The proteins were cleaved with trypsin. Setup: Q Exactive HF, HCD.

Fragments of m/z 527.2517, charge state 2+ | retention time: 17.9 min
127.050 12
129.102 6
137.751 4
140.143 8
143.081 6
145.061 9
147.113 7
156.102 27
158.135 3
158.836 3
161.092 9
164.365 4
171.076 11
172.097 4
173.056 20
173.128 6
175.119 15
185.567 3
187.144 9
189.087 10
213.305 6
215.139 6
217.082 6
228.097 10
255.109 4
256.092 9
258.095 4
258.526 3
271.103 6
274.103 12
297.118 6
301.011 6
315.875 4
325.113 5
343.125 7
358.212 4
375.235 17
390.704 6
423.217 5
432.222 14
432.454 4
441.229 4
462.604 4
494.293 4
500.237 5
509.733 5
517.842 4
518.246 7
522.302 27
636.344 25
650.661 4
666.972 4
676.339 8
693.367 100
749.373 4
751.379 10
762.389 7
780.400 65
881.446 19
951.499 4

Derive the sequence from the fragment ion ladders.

The precursor at m/z 527.2517 with charge 2+ has a neutral mass of 1052.489 Da.

y ions: C-terminus first, starting mass water plus a proton (19.018):
y1 175.119: +156.101 = R
y(n) 375.235: +200.116 = a gap (could be L/I + S, or T + V, in either order)
y(n) 522.302: +147.067 = F
y(n) 636.344: +114.042 = N
y(n) 693.367: +57.023 = G
y(n) 780.400: +87.033 = S
y(n) 881.446: +101.046 = T
Step from the last y ion to MH+: 172.05 = a gap (could be D + G, in either order)

b fragments, read from the N-terminus, starting with one proton (1.007):
b2 173.056: +172.049 = a gap (could be D + G, in either order)
b3 274.103: +101.047 = T

Result: <gap 172.049>TSGNF<gap 200.116>R, incomplete where a mass is shown.

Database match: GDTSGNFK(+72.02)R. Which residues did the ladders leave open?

172.049: GD, 172.048 by calculation
200.116: K(+72.02), 200.116 by calculation
The peptide's calculated mass is 1052.489 Da.

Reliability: 90%
Peak labels:
145.061 a(2)+
161.092 internal-TS-CO
171.076 internal-TS-H2O
173.056 b(2)+
175.119 y(1)+
189.087 internal-TS
217.082 internal-DT
256.092 b(3)-H2O+
274.103 b(3)+
343.125 b(4)-H2O+
358.212 y(2)-NH3+
375.235 y(2)+
390.704 y(6)++
432.222 y(7)-H2O++
441.229 y(7)++
518.246 precursor-H2O++
522.302 y(3)+
636.344 y(4)+
676.339 y(5)-NH3+
693.367 y(5)+
762.389 y(6)-H2O+
780.400 y(6)+
881.446 y(7)+